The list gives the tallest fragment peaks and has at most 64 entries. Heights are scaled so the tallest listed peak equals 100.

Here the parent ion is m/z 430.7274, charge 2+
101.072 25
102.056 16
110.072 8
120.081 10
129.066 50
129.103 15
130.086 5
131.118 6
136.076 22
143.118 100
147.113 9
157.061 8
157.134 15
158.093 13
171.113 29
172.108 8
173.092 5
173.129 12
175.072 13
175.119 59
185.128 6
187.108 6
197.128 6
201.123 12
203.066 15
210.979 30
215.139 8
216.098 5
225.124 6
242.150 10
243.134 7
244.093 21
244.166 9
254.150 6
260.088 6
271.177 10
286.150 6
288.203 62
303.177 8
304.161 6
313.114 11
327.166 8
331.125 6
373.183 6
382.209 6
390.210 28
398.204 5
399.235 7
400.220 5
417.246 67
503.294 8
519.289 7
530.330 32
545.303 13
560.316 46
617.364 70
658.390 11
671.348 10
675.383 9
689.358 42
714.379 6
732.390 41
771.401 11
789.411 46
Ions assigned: 175.119 -> y1; 288.203 -> y2; 417.246 -> y3; 530.330 -> y4; 617.364 -> y5; 732.390 -> y6; 789.411 -> y7; 129.066 -> b2; 244.093 -> b3; 331.125 -> b4; 158.093 -> y1-NH3; 271.177 -> y2-NH3; 399.235 -> y3-H2O; 400.220 -> y3-NH3; 714.379 -> y6-H2O; 771.401 -> y7-H2O; 313.114 -> b4-H2O; 101.072 -> a2; 216.098 -> a3; 173.129 -> int. SI-CO; 175.072 -> int. DS-CO; 201.123 -> int. SI; 203.066 -> int. DS; 215.139 -> int. IE-CO; 225.124 -> int. IE-H2O; 243.134 -> int. IE; 260.088 -> int. GDS; 102.056 -> immonium E
Shortlist:
1. AGDSIEIR (almost certain)
Elemental formula: C35H61N11O14
Neutral mass: 859.440 Da
Stretches of unproven order: none

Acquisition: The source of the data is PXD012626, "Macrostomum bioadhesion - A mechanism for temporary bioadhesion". The sample analysed here came from Macrostomum lignano. Sample details: strain: DV1; material: tail tissue; extract: deglycosylated. Digested with trypsin. Spectra were acquired by HCD fragmentation; the instrument was Q Exactive.